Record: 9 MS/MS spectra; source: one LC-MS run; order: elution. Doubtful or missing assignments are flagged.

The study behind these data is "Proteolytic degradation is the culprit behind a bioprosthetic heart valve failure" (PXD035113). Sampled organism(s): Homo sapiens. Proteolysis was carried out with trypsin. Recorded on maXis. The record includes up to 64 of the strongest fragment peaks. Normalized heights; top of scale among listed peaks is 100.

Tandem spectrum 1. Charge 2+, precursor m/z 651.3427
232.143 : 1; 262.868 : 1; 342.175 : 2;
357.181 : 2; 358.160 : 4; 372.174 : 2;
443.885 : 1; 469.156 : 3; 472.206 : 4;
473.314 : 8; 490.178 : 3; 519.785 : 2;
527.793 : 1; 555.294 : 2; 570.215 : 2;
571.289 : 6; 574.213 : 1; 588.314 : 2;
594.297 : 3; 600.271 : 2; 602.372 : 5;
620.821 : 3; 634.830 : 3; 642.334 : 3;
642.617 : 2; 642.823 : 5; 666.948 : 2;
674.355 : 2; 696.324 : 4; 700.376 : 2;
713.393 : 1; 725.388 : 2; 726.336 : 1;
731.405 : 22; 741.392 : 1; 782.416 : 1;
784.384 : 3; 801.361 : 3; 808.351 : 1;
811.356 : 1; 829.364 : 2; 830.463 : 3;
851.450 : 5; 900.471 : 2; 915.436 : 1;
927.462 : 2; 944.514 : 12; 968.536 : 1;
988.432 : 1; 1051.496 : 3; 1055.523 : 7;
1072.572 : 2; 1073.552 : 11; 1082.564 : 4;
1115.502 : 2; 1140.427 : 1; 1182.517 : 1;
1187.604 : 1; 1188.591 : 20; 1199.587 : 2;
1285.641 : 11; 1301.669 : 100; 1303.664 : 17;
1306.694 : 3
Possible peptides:
#1 IDQ[Deamidated]NVEELKGR [strong, 85%]
PTMs: deamidation on Q3
Cleavages seen: 8 of 10
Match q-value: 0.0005
Measured neutral mass: 1300.671 Da
Fragment assignments: 232.143 y2; 358.160 b3; 372.174 int. EEL; 472.206 b4; 473.314 y4; 602.372 y5; 642.334 precursor-H2O++; 642.823 precursor-NH3++; 713.393 y6-H2O; 731.405 y6; 801.361 a7; 811.356 b7-H2O; 829.364 b7; 830.463 y7; 944.514 y8; 1073.552 y9; 1188.591 y10; 1301.669 precursor

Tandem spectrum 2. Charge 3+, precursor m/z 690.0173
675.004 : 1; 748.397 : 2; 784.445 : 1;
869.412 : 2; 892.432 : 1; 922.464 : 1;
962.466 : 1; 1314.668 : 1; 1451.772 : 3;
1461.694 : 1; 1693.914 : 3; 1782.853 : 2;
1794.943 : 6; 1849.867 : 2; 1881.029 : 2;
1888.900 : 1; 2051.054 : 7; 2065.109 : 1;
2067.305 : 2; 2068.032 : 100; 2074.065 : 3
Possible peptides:
#1 [Carbamidomethyl]-SETKDLLFRDDTVC[Carbamidomethyl]LAK [very weak, 15%]
#2 SE[Carbamidomethyl]TKDLLFRDDTVC[Carbamidomethyl]LAK [very weak, 5%]
Measured neutral mass: 2067.030 Da
Fragment assignments (best match): 869.412 b14++; 1461.694 b12-NH3; 1693.914 y14; 1794.943 y15; 2068.032 precursor

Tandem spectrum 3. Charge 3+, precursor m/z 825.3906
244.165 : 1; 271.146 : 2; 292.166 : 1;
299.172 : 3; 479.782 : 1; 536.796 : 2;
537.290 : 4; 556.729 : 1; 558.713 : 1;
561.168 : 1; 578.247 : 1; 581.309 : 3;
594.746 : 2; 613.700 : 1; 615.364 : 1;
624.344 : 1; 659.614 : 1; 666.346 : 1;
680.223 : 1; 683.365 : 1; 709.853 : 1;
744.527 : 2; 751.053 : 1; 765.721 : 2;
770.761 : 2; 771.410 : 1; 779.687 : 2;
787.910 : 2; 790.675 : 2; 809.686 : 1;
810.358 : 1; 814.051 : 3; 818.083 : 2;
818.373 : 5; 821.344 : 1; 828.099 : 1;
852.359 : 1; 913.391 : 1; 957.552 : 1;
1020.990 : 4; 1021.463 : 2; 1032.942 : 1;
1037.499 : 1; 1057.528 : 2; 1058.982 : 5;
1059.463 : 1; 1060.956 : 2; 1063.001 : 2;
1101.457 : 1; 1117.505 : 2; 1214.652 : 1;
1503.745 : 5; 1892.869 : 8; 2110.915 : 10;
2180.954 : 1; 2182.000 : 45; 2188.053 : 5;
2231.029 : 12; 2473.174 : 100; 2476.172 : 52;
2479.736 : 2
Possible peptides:
#1 YKAAFTEC[Carbamidomethyl]C[Carbamidomethyl]QAADK[Carboxymethyl]AAC[Carbamidomethyl]LLPK [very weak, 35%]
Measured neutral mass: 2473.150 Da
Fragment assignments: 244.165 y2; 292.166 b2; 479.782 y8++; 537.290 y9++; 581.309 b5; 1059.463 b18++; 1503.745 y13; 2231.029 b19

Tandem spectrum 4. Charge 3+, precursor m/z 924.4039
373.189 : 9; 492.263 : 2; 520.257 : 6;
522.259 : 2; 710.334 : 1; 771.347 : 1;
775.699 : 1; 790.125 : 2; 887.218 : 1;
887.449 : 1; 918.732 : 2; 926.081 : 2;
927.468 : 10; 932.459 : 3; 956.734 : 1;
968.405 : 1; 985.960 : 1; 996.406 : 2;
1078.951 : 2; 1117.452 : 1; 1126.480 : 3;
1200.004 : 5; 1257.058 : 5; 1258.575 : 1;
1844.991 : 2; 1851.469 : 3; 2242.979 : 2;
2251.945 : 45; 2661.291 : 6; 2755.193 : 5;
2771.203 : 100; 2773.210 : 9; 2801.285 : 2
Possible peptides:
#1 C[Carbamidomethyl]VLFPYGGC[Carbamidomethyl]QGN[Deamidated]GNKFYSEKEC[Carbamidomethyl]R [weak, 40%]
#2 C[Carbamidomethyl]VLFPYGGC[Carbamidomethyl]QGNGN[Deamidated]KFYSEKEC[Carbamidomethyl]R [very weak, 10%]
Measured neutral mass: 2770.190 Da
Fragment assignments (best match): 373.189 b3; 492.263 a4; 520.257 b4; 918.732 precursor-NH3+++; 996.406 y17++; 1117.452 y19-H2O++; 1126.480 y19++; 1200.004 y20++; 2251.945 y19; 2771.203 precursor

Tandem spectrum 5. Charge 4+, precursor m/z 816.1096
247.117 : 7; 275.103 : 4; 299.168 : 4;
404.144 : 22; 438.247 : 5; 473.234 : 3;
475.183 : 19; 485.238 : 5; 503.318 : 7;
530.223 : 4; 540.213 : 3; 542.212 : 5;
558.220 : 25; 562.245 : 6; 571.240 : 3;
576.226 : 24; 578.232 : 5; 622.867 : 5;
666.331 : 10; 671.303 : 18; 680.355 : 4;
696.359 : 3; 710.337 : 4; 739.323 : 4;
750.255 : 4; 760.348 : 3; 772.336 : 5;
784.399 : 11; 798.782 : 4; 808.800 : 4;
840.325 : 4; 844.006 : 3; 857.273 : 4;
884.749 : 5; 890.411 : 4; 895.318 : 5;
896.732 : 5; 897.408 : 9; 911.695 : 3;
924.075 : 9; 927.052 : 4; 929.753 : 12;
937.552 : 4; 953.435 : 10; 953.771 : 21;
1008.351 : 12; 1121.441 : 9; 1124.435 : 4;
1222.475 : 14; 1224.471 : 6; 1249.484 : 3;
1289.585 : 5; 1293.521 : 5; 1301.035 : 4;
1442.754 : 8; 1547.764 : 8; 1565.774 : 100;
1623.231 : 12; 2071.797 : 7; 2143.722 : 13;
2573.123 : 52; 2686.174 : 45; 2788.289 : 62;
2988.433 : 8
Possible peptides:
#1 [Glu->pyro-Glu]-EYEATLEEC[Carbamidomethyl]C[Carbamidomethyl]AKDDPHAC[Carbamidomethyl]YSTVFDKLK [weak, 40%]
Measured neutral mass: 3260.409 Da
Fragment assignments: 275.103 b2; 404.144 b3; 475.183 b4; 503.318 y4; 558.220 b5-H2O; 576.226 b5; 666.331 y11++; 671.303 b6-H2O; 772.336 y19+++; 840.325 b14-NH3++; 929.753 y23+++; 937.552 y8; 953.435 y24+++; 953.771 y24+++ iso1; 1547.764 y13-H2O; 1565.774 y13; 2573.123 y21; 2686.174 y22

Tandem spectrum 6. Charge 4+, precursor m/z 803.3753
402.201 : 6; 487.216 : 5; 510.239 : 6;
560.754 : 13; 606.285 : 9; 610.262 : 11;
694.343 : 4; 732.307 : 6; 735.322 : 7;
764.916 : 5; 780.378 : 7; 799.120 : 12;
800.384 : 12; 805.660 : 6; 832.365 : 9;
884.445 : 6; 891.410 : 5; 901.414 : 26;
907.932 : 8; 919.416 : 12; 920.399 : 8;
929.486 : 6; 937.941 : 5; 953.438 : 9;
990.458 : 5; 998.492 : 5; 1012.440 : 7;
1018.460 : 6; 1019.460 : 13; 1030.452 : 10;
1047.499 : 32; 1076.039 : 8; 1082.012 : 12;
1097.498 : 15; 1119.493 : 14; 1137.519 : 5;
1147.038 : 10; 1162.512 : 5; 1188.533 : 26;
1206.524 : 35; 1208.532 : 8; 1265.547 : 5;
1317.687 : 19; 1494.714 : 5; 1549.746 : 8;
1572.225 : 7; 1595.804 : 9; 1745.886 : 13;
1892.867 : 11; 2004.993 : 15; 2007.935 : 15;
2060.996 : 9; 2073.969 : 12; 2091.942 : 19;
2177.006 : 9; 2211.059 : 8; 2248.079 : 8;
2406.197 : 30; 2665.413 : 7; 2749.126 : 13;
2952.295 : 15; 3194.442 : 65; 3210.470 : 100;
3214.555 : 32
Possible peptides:
#1 LKC[Carbamidomethyl]DEWSVNSVGKIEC[Carbamidomethyl]VSAETT[Dehydrated]EDC[Carbamidomethyl]IAK [very weak, 15%]
#2 LKC[Carbamidomethyl]DEWSVNSVGKIEC[Carbamidomethyl]VSAET[Dehydrated]TEDC[Carbamidomethyl]IAK [very weak, 15%]
#3 LKC[Carbamidomethyl]DEWSVNSVGKIEC[Carbamidomethyl]VSAE[Dehydrated]TTEDC[Carbamidomethyl]IAK [very weak, 5%]
Measured neutral mass: 3209.472 Da
Fragment assignments (best match): 606.285 y5; 610.262 b10++; 735.322 y6; 799.120 precursor-NH3++++; 800.384 b14-NH3++; 832.365 b6; 901.414 y8-H2O; 919.416 y8; 937.941 y17-H2O++; 953.438 b16++; 1018.460 b8; 1030.452 y9-H2O; 1082.012 b19++; 1119.493 y10; 1137.519 b20-H2O++; 1188.533 y11-H2O; 1206.524 y11; 1892.867 y17; 2073.969 b18-H2O; 2091.942 b18; 2952.295 y26-NH3; 3210.470 precursor

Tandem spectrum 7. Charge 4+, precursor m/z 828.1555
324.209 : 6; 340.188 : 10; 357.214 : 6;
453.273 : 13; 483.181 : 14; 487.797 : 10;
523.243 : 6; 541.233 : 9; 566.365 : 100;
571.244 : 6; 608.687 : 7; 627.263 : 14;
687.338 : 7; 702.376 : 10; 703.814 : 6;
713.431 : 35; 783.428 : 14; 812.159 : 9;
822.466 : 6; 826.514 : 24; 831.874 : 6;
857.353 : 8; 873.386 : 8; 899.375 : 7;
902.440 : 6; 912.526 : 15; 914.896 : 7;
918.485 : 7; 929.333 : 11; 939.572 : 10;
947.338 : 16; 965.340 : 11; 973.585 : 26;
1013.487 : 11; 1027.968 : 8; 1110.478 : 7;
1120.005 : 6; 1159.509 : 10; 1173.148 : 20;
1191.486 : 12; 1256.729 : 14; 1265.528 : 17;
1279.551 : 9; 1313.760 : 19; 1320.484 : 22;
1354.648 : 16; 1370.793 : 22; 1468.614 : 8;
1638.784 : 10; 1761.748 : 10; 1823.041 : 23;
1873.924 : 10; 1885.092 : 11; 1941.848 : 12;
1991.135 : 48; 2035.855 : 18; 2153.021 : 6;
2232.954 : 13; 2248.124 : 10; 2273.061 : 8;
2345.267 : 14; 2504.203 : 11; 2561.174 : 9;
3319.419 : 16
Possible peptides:
#1 SC[Carbamidomethyl]DTPPPC[Carbamidomethyl]PRC[Trioxidation]PAPELLGGPSVFLFPPKPK [very weak, 30%]
Measured neutral mass: 3308.593 Da
Fragment assignments: 340.188 int. PEL; 357.214 y6++; 453.273 int. PELL; 566.365 y5; 713.431 y6; 826.514 y7; 973.585 y8; 1110.478 b21-H2O++; 1256.729 y11; 1313.760 y12; 1370.793 y13; 1823.041 y17; 1991.135 y19; 2035.855 b19-H2O

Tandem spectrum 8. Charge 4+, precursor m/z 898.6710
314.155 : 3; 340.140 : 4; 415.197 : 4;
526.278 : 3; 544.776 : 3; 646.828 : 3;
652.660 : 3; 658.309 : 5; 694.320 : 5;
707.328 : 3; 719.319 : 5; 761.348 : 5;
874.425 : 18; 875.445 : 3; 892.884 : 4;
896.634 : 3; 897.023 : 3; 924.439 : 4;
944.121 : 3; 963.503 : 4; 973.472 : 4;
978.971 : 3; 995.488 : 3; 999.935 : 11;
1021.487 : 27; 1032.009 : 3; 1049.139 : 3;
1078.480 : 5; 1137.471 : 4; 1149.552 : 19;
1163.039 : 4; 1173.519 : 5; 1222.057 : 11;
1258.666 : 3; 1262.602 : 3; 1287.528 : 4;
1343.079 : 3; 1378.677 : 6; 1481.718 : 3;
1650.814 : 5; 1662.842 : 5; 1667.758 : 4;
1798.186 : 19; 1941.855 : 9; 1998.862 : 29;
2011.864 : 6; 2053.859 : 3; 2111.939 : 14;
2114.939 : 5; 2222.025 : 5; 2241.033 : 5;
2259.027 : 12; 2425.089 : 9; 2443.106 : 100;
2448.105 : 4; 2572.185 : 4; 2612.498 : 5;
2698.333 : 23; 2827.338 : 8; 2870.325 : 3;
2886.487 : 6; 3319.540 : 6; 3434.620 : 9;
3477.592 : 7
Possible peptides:
#1 FRC[Carbamidomethyl]PEALFQPSFLGMESC[Carbamidomethyl]GIH[Carbamidomethyl]ETTFNSIMK [very weak, 15%]
#2 FRC[Carbamidomethyl]PEALFQPSFLGMESC[Carbamidomethyl]GIHE[Carbamidomethyl]TTFNSIMK [very weak, 10%]
#3 FRC[Carbamidomethyl]PEALFQPSFLGME[Carbamidomethyl]SC[Carbamidomethyl]GIHETTFNSIMK [very weak, 5%]
#4 FRC[Carbamidomethyl]PEALFQPSFLGMESC[Carbamidomethyl]GIHETTFNSIM[Carbamidomethyl]K [very weak, 5%]
Measured neutral mass: 3590.655 Da
Fragment assignments (best match): 658.309 b11-H2O++; 761.348 b6; 874.425 b7; 924.439 y8-NH3; 999.935 y17++; 1021.487 b8; 1149.552 b9; 1173.519 y20++; 1222.057 y21++; 1650.814 b14; 1941.855 y16; 1998.862 y17; 2111.939 y18; 2241.033 y19-H2O; 2259.027 y19; 2425.089 y21-H2O; 2443.106 y21

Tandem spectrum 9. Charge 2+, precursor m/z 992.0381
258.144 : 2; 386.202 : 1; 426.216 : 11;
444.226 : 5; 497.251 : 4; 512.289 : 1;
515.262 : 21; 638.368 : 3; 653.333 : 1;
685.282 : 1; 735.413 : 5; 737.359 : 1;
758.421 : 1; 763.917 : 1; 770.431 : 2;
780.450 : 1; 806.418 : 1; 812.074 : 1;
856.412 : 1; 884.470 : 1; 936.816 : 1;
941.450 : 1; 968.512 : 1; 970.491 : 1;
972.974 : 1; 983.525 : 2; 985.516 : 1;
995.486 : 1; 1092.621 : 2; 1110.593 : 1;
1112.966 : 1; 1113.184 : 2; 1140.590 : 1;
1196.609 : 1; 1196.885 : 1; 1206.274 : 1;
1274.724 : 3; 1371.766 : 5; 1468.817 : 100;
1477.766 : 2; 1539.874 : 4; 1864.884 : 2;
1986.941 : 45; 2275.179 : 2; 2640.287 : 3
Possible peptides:
#1 [Carbamidomethyl]-VTWAPPPSIDLTNFLVR [very weak, 35%]
Measured neutral mass: 1982.062 Da
Fragment assignments: 258.144 b2; 426.216 b3-H2O; 444.226 b3; 497.251 b4-H2O; 515.262 b4; 770.431 y14++; 806.418 b7; 983.525 precursor-NH3++; 1274.724 y11; 1371.766 y12; 1468.817 y13; 1539.874 y14